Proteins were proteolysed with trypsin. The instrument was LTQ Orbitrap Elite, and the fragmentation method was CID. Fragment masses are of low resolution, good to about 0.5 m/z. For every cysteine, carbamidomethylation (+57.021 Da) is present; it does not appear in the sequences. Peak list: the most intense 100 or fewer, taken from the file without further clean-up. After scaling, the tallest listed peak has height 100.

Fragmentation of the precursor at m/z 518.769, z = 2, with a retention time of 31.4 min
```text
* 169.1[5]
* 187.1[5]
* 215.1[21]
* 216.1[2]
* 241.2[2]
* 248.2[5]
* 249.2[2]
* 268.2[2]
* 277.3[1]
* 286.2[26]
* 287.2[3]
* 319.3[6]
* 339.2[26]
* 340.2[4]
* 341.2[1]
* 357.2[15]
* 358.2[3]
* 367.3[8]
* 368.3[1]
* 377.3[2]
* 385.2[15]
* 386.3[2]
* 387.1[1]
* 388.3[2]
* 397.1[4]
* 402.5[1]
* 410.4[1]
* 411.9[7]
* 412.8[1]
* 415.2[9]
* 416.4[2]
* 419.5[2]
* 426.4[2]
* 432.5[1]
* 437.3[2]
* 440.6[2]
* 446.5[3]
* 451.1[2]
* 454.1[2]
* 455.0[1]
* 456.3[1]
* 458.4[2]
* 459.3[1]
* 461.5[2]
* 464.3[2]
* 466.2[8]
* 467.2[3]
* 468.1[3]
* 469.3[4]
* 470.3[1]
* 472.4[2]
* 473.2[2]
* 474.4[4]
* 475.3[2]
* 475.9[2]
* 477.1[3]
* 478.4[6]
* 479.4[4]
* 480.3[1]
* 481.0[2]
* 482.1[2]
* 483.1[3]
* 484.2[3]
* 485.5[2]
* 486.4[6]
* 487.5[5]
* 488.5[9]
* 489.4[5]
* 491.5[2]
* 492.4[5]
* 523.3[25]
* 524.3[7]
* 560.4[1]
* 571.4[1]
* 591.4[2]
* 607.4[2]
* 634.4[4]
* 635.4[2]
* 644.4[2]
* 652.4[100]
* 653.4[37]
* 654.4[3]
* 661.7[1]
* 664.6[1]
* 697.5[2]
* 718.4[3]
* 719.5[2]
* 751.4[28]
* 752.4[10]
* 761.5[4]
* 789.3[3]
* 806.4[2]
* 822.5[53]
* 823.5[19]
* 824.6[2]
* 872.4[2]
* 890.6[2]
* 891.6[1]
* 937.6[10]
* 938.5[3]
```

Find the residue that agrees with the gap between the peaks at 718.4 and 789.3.
The distance between the peaks is 70.9, which fits the residue mass of alanine (A), 71.0.

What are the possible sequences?
VDAVEGFATK
Probability correct: 99%
Other possibilities: none found

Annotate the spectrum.
187.1 a2, 215.1 b2, 248.2 y2, 286.2 b3, 319.3 y3, 357.2 a4, 367.3 b4-H2O, 368.3 b4-H2O 13C, 385.2 b4, 386.3 b4 13C, 466.2 y4, 467.2 y4 13C, 523.3 y5, 524.3 y5 13C, 634.4 y6-H2O, 652.4 y6, 653.4 y6 13C, 718.4 b7, 751.4 y7, 752.4 y7 13C, 789.3 b8, 822.5 y8, 823.5 y8 13C, 872.4 b9-H2O, 937.6 y9, 938.5 y9 13C

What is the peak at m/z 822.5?
You are looking at y8 at m/z 822.5, which corresponds to the last 8 residues (AVEGFATK), charge 1+.

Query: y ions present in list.
y2, y3, y4, y5, y6, y7, y8 and y9.

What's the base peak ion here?
What appears at m/z 652.4 is y6, namely the last 6 residues (EGFATK), charge 1+.

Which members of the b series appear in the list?
b2, b3, b4, b7 and b8.